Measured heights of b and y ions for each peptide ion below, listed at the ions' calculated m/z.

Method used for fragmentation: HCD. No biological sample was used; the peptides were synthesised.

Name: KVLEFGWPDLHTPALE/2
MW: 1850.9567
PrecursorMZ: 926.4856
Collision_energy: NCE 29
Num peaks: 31
148.06 4 y1
228.17 10 b2
261.14 24 y2
332.18 4 y3
341.25 11 b3
429.23 100 y4
470.30 14 b4
530.28 26 y5
617.37 12 b5
661.85 14 b11^2+
667.34 11 y6
674.39 8 b6
712.37 26 b12^2+
760.90 3 b13^2+
780.43 15 y7
796.42 28 b14^2+
812.90 1 y14^2+
852.96 24 b15^2+
860.47 44 b7
862.44 2 y15^2+
895.45 3 y8
957.52 1 b8
992.50 39 y9
1072.55 16 b9
1178.58 7 y10
1185.63 9 b10
1235.61 14 y11
1322.69 15 b11
1382.67 9 y12
1423.74 18 b12
1511.72 1 y13

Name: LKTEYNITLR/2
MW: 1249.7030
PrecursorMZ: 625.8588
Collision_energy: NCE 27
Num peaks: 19
175.12 4 y1
242.19 39 b2
288.20 2 y2
343.23 6 b3
389.25 6 y3
472.28 4 b4
502.33 3 y4
505.27 1 y8^2+
569.32 35 y9^2+
616.38 9 y5
635.34 2 b5
749.38 1 b6
779.44 17 y6
862.47 1 b7
908.48 19 y7
963.51 1 b8
1009.53 100 y8
1076.60 1 b9
1137.63 1 y9

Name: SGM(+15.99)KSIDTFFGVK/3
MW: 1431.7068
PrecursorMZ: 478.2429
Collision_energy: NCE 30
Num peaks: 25
145.06 23 b2
147.11 43 y1
225.64 5 y4^2+
246.18 14 y2
254.12 5 b5^2+
292.10 5 b3
299.17 3 y5^2+
303.20 48 y3
349.70 4 y6^2+
368.17 14 b7^2+
418.69 6 b8^2+
420.19 17 b4
450.27 100 y4
507.22 27 b5
571.32 11 y10^2+
597.34 53 y5
620.31 12 b6
644.83 12 y11^2+
673.34 13 y12^2+
698.39 52 y6
735.33 16 b7
813.41 64 y7
836.38 11 b8
926.50 6 y8
1013.53 11 y9

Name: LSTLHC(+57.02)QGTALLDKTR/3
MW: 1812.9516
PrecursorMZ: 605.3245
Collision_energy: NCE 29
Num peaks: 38
175.12 17 y1
201.12 23 b2
202.63 7 y3^2+
260.15 4 y4^2+
276.17 11 y2
302.17 8 b3
316.69 20 y5^2+
373.23 21 y6^2+
404.26 32 y3
408.75 14 y7^2+
420.71 12 b7^2+
449.22 5 b8^2+
459.27 6 y8^2+
499.74 10 b9^2+
519.29 73 y4
535.26 22 b10^2+
551.81 7 y10^2+
552.31 8 b5
591.80 7 b11^2+
631.83 40 y11^2+
632.37 87 y5
648.34 6 b12^2+
700.36 100 y12^2+
712.34 12 b6
745.46 50 y6
756.90 21 y13^2+
807.43 60 y14^2+
816.49 38 y7
840.40 42 b7
850.94 70 y15^2+
897.42 11 b8
917.54 5 y8
974.56 43 y9
998.47 34 b9
1069.51 28 b10
1102.62 5 y10
1182.59 16 b11
1262.65 10 y11

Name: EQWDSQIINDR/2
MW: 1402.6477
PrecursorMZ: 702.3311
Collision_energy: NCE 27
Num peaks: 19
175.12 18 y1
258.11 65 b2
290.15 19 y2
404.19 79 y3
423.23 1 y7^2+
444.19 8 b3
517.27 100 y4
559.21 3 b4
573.78 16 y9^2+
630.36 63 y5
637.81 2 y10^2+
646.25 3 b5
758.42 33 y6
774.31 4 b6
845.45 70 y7
887.39 6 b7
960.47 75 y8
1000.47 2 b8
1146.55 90 y9

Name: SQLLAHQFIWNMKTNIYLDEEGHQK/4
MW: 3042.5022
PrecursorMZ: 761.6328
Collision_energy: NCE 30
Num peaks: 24
147.11 37 y1
200.10 8 y5^3+
216.10 100 b2
275.17 10 y2
329.18 49 b3
412.23 7 y3
421.69 8 y7^2+
442.27 7 b4
469.25 36 y4
478.23 11 y8^2+
598.29 32 y5
727.34 32 y6
778.42 10 b7
842.36 90 y7
844.41 30 y20^3+
906.96 30 b15^2+
910.44 13 y15^2+
925.49 35 b8
943.48 11 y23^3+
955.45 72 y8
963.51 34 b16^2+
1003.48 10 y16^2+
1038.57 38 b9
1118.51 31 y9

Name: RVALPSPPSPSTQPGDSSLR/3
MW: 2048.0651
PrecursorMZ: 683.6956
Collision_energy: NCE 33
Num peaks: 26
175.12 13 y1
256.18 1 b2
288.20 4 y2
327.21 2 b3
361.22 1 b7^2+
366.19 16 y7^2+
409.75 1 b8^2+
440.30 29 b4
462.27 24 y4
572.78 11 y11^2+
577.29 4 y5
595.83 2 b12^2+
624.38 80 b6
634.32 13 y6
713.35 37 y14^2+
731.37 100 y7
859.43 9 y8
905.52 35 b9
960.47 10 y9
1047.51 8 y10
1089.61 2 b11
1144.56 20 y11
1190.65 2 b12
1231.59 7 y12
1318.71 2 b13
1328.64 10 y13

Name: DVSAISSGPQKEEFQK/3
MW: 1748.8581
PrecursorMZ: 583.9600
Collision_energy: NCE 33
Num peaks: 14
147.11 34 y1
215.10 31 b2
275.17 9 y2
302.13 6 b3
422.24 14 y3
517.27 8 y8^2+
551.28 11 y4
589.30 22 y10^2+
632.81 58 y11^2+
680.33 11 y5
689.35 39 y12^2+
724.87 21 y13^2+
768.39 100 y14^2+
1090.55 10 y9

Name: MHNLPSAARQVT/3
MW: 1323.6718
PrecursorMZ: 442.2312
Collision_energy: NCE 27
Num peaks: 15
110.07 24 imm(H)
120.07 93 y1
192.08 21 b3^2+
269.11 72 b2
297.15 10 b5^2+
383.15 69 b3
415.23 17 y8^2+
496.23 100 b4
503.29 18 y4
553.78 81 b10^2+
574.33 79 y5
603.31 23 b11^2+
645.37 45 y6
680.32 16 b6
732.40 49 y7